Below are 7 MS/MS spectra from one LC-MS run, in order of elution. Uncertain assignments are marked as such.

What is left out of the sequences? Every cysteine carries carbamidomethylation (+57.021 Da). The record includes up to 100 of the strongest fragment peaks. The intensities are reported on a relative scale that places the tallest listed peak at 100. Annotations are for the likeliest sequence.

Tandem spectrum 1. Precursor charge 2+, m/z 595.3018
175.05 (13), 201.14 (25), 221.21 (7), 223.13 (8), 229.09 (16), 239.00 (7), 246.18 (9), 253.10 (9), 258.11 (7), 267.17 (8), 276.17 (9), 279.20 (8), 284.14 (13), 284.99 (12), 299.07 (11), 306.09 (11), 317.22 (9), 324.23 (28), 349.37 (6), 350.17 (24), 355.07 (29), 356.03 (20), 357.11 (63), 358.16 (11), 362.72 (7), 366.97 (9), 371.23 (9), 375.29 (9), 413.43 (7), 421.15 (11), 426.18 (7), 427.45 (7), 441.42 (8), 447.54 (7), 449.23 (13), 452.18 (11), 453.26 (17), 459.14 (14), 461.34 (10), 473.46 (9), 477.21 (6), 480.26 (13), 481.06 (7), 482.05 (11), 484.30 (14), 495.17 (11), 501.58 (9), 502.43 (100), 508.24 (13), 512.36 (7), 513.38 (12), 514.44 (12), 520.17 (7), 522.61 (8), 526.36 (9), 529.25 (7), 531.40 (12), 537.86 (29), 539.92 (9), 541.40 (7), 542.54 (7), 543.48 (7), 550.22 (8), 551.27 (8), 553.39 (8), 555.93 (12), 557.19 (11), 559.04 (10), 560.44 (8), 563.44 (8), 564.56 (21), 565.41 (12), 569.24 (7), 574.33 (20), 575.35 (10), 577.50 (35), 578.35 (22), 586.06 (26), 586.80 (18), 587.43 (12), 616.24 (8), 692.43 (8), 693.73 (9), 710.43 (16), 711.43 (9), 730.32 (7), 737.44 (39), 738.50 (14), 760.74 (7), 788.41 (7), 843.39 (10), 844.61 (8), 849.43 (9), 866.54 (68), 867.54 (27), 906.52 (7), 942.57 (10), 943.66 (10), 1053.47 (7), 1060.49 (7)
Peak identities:
284.14,y_2
484.30,y_4
710.43,y_6
253.10,b_2
366.97,b_3
480.26,b_4
577.50,b_5
906.52,b_8
267.17,y_2-NH3
692.43,y_6-H2O
350.17,b_3-NH3
452.18,a_4
711.43,y_6 isotope
Possible peptides:
1. HDNIPESIHK [moderate]

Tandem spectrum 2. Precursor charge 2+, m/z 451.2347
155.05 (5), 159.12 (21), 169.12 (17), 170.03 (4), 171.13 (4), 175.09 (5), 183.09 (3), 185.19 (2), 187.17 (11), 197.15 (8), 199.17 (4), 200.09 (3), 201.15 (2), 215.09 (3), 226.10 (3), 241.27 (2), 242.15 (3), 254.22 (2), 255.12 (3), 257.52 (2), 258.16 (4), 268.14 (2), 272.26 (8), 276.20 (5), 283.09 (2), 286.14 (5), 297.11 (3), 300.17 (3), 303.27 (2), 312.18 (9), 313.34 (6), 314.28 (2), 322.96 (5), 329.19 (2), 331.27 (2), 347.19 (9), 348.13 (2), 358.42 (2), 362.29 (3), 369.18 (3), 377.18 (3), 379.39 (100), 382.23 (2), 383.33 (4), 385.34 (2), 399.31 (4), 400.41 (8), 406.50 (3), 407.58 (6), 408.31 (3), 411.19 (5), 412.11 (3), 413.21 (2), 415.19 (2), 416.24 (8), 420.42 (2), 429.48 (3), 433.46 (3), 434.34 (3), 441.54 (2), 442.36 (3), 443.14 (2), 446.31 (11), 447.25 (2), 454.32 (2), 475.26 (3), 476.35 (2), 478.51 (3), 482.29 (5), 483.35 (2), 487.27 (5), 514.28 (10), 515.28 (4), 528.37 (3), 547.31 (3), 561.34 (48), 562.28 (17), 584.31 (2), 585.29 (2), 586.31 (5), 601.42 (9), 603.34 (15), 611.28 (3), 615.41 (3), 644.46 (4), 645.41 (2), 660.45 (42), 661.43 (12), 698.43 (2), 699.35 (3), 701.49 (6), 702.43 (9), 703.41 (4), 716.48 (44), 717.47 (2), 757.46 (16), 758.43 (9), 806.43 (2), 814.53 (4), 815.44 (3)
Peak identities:
276.20,y_2
347.19,y_3
446.31,y_4
561.34,y_5
660.45,y_6
757.46,y_7
379.39,y_7^2+
814.53,y_8
242.15,b_3
258.16,y_2-H2O
329.19,y_3-H2O
447.25,y_4 isotope
562.28,y_5 isotope
661.43,y_6 isotope
758.43,y_7 isotope
815.44,y_8 isotope
Possible peptides:
1. SGPVDVAEK [high]
Error: -0.5 ppm
Bonds covered: 7 of 8

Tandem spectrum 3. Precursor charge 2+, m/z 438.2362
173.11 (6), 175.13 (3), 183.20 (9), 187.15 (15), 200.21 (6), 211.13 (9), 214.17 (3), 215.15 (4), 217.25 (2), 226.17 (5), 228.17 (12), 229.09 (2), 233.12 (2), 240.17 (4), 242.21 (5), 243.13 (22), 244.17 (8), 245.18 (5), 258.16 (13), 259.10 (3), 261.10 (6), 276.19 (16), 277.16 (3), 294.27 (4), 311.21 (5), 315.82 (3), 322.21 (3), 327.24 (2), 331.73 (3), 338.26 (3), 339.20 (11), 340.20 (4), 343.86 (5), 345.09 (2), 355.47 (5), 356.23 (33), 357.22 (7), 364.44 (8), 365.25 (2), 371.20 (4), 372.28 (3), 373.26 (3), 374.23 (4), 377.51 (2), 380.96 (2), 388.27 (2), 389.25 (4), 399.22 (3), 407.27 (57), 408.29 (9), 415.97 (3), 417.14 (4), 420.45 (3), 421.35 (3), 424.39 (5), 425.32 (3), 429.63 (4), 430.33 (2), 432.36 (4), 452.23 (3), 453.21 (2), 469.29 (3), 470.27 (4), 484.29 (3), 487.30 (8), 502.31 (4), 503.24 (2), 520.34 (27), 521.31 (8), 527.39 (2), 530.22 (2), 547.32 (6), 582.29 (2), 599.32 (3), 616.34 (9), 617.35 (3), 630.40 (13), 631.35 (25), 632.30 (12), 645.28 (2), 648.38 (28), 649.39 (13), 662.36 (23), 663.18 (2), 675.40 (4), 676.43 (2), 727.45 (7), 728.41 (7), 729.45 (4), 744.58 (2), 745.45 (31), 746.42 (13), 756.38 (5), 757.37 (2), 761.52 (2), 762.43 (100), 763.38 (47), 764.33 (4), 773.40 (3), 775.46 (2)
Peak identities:
276.19,y_2
407.27,y_3
520.34,y_4
648.38,y_5
762.43,y_6
228.17,b_2
356.23,b_3
469.29,b_4
258.16,y_2-H2O
389.25,y_3-H2O
502.31,y_4-H2O
630.40,y_5-H2O
631.35,y_5-NH3
211.13,b_2-NH3
338.26,b_3-H2O
339.20,b_3-NH3
200.21,a_2
357.22,b_3 isotope
408.29,y_3 isotope
521.31,y_4 isotope
632.30,y_5-NH3 isotope
649.39,y_5 isotope
763.38,y_6 isotope
Possible peptides:
1. INQIMEK [high]
Error: -0.4 ppm
Bonds covered: 5 of 6

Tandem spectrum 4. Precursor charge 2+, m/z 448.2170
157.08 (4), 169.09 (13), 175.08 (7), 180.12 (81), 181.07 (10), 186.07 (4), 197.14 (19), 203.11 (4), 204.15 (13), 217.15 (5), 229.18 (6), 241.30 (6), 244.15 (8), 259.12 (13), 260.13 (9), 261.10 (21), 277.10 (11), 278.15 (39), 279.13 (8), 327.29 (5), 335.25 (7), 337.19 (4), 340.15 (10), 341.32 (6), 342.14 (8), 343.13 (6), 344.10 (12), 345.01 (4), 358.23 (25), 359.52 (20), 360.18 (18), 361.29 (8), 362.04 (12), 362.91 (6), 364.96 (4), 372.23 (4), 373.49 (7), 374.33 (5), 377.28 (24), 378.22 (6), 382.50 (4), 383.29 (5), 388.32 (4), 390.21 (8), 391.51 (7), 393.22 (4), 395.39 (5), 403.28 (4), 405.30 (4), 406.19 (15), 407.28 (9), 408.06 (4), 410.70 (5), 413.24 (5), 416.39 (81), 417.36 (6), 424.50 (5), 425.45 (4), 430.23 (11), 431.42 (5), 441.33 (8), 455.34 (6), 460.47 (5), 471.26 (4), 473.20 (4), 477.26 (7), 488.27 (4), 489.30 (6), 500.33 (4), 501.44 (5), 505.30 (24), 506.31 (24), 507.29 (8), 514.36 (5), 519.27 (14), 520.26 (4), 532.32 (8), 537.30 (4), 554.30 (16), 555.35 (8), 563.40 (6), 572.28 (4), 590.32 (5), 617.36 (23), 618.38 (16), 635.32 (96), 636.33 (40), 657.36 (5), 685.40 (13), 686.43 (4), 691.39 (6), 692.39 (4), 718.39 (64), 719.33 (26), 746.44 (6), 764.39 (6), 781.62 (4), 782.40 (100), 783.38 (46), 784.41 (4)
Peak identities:
278.15,y_2
377.28,y_3
506.31,y_4
635.32,y_5
782.40,y_6
261.10,b_2
390.21,b_3
519.27,b_4
488.27,y_4-H2O
489.30,y_4-NH3
617.36,y_5-H2O
764.39,y_6-H2O
372.23,b_3-H2O
378.22,y_3 isotope
507.29,y_4 isotope
520.26,b_4 isotope
636.33,y_5 isotope
783.38,y_6 isotope
Possible peptides:
1. LM(ox)EEVMK [moderate]

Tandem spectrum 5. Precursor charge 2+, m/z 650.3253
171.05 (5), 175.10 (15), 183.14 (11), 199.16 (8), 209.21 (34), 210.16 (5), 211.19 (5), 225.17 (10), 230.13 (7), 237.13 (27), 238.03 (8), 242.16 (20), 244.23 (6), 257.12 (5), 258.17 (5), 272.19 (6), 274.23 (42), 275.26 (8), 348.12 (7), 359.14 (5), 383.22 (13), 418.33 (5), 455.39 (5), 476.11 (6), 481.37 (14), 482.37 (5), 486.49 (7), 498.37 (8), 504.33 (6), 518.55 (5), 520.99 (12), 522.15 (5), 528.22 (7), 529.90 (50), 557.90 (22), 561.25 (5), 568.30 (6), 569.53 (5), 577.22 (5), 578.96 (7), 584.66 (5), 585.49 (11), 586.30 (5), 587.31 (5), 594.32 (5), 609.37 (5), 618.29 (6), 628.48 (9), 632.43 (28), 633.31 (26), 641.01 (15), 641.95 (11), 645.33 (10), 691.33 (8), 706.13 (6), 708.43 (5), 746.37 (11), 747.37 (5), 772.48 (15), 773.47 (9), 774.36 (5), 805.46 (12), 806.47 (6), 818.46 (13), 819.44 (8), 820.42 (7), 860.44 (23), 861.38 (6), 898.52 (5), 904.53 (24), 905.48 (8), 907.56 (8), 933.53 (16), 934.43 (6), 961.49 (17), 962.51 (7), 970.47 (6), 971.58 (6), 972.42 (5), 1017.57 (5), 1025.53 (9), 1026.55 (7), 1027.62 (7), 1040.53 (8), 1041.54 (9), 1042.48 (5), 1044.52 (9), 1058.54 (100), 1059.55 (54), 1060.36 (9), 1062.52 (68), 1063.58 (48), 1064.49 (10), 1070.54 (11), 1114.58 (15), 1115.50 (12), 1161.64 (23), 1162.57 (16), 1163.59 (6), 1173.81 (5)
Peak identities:
175.10,y_1
383.22,y_3
498.37,y_4
645.33,y_5
746.37,y_6
860.44,y_7
961.49,y_8
481.37,y_8^2+
1058.54,y_9
529.90,y_9^2+
242.16,b_2
1040.53,y_9-H2O
1041.54,y_9-NH3
225.17,b_2-NH3
970.47,b_9-H2O
747.37,y_6 isotope
861.38,y_7 isotope
962.51,y_8 isotope
1042.48,y_9-NH3 isotope
1059.55,y_9 isotope
Possible peptides:
1. LQPTNTFDAHR [very high]
Error: -0.5 ppm
Bonds covered: 8 of 10

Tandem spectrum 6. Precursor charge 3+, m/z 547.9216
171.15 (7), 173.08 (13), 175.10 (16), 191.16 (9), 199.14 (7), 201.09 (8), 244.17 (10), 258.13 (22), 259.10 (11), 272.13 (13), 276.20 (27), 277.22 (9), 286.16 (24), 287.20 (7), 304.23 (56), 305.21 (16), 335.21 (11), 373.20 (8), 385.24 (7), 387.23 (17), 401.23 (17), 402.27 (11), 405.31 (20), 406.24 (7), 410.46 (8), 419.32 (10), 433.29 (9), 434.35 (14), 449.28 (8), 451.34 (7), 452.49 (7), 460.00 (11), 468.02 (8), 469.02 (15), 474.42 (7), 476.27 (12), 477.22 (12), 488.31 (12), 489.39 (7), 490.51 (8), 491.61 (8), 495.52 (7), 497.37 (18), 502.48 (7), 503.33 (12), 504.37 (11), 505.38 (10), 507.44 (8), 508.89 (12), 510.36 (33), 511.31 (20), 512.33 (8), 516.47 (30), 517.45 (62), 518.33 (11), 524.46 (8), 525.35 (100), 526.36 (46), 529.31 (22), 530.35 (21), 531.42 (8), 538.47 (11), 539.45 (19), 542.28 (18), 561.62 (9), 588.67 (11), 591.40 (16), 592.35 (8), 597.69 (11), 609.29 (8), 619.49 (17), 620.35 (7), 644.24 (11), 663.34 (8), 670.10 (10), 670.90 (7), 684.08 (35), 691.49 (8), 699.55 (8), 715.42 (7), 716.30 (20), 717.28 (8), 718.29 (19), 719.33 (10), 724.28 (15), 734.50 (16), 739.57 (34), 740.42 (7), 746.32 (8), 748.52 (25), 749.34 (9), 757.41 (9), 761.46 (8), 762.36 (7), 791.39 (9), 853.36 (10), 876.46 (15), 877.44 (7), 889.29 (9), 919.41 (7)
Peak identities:
175.10,y_1
304.23,y_2
451.34,y_3
449.28,y_7^2+
684.08,y_11^2+
757.41,y_12^2+
276.20,b_3
488.31,b_5
644.24,b_6
876.46,b_8
670.10,b_12^2+
734.50,b_13^2+
258.13,b_3-H2O
877.44,b_8 isotope
Possible peptides:
1. AGFDPRTMPSMFER [high]
Error: -0.6 ppm
Bonds covered: 9 of 13

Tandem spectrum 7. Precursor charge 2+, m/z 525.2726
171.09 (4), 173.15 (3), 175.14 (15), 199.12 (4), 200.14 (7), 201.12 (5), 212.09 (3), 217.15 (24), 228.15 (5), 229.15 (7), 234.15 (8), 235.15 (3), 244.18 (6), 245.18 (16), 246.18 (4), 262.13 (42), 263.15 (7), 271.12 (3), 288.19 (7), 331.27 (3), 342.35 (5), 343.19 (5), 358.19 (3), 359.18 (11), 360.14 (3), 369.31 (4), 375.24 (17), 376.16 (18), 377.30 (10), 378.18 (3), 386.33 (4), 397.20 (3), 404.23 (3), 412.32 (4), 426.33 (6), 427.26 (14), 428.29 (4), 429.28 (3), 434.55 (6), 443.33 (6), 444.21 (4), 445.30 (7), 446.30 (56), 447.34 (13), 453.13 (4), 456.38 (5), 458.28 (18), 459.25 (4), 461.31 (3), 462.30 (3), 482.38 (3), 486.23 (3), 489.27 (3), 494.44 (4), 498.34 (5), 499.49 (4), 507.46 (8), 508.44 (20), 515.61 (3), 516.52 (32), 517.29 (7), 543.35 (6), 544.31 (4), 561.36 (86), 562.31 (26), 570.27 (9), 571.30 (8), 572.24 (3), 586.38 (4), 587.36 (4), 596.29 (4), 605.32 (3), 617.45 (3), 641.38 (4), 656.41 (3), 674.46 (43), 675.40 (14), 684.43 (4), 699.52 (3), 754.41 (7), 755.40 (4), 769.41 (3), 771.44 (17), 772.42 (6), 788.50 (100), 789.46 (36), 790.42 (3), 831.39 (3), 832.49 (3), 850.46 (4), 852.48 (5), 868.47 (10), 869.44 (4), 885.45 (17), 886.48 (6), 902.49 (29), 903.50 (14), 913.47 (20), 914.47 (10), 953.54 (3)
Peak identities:
175.14,y_1
288.19,y_2
375.24,y_3
446.30,y_4
561.36,y_5
674.46,y_6
788.50,y_7
902.49,y_8
262.13,b_2
376.16,b_3
489.27,b_4
543.35,y_5-H2O
656.41,y_6-H2O
771.44,y_7-NH3
885.45,y_8-NH3
244.18,b_2-H2O
245.18,b_2-NH3
359.18,b_3-NH3
586.38,b_5-H2O
234.15,a_2
516.52,p-H2O^2+
360.14,b_3-NH3 isotope
447.34,y_4 isotope
562.31,y_5 isotope
772.42,y_7-NH3 isotope
789.46,y_7 isotope
886.48,y_8-NH3 isotope
903.50,y_8 isotope
Possible peptides:
1. FNNLDASLR [very high]
Error: +0.5 ppm
Bonds covered: 8 of 8

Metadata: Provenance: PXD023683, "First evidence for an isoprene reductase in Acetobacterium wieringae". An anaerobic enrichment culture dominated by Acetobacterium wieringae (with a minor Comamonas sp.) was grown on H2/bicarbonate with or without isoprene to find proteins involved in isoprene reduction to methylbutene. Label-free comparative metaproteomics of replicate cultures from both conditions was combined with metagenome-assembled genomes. Sample details: organism: enrichment culture (Acetobacterium wieringae and Comamonas sp.); material: cells; medium: H2/bicarbonate minimal medium; treatment: isoprene; time: 10 days. Digestion of the proteins employed trypsin. The instrument was Orbitrap Fusion Lumos, and the fragmentation method was HCD. Expect fragment mass errors of up to 0.5 m/z.